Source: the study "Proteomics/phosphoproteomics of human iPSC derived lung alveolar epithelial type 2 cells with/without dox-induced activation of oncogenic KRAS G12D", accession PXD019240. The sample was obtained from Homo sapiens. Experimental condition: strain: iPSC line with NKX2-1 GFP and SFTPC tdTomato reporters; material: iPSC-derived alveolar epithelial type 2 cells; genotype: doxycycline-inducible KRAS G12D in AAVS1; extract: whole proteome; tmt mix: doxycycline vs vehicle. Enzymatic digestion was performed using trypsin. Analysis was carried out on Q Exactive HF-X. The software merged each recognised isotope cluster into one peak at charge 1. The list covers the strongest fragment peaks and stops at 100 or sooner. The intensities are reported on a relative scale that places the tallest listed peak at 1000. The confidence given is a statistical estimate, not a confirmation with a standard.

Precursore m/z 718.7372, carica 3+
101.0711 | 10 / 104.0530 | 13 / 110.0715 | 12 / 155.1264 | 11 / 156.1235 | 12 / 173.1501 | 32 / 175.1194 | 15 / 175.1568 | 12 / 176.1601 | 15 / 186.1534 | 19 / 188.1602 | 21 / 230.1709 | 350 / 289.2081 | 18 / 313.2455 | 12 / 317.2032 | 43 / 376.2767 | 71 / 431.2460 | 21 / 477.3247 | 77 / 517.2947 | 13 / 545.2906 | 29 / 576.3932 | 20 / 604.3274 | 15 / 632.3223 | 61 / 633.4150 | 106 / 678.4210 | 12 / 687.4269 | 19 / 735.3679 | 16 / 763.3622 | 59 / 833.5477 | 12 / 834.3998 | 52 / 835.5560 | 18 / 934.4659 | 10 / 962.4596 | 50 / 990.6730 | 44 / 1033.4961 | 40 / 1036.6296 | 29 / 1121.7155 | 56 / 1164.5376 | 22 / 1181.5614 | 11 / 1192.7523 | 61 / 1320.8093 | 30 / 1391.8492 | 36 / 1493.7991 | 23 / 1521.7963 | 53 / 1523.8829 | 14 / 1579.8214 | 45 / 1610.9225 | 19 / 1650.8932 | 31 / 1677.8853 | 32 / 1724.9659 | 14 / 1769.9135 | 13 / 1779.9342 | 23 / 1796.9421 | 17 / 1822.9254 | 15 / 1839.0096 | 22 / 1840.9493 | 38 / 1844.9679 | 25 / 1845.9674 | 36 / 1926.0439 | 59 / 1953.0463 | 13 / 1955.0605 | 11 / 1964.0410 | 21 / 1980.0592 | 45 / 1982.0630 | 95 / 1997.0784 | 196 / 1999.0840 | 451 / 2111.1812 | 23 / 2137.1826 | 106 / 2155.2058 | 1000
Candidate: [TMT6plex]-SNNSMAQAMK[TMT6plex]GVTK[TMT6plex]
How sure: 99%
Modifications: a TMT 6/10/11-plex tag on the N-terminus, a TMT 6/10/11-plex tag on K10 and a TMT 6/10/11-plex tag on K14 | Elemental formula: C82[13C]12H163N22[15N]3O27S2 | Error: -0.4 ppm | Explained intensity: 36% | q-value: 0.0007 | Protein's organism: Homo sapiens | Order taken from the database: none
Ion assignments: {"immonium Q": 101.0711, "immonium M": 104.0530, "tag ion": 230.1709, "a1": 289.2081, "b1": 317.2032, "y1": 376.2767, "b2": 431.2460, "y2": 477.3247, "a3": 517.2947, "b3": 545.2906, "y3": 576.3932, "a4": 604.3274, "b4": 632.3223, "y4": 633.4150, "y9-H2O++": 687.4269, "a5": 735.3679, "b5": 763.3622, "b6": 834.3998, "a7": 934.4659, "b7": 962.4596, "y5": 990.6730, "b8": 1033.4961, "y6": 1121.7155, "b9": 1164.5376, "y7": 1192.7523, "y8": 1320.8093, "y9": 1391.8492, "a10": 1493.7991, "b10": 1521.7963, "b12": 1677.8853}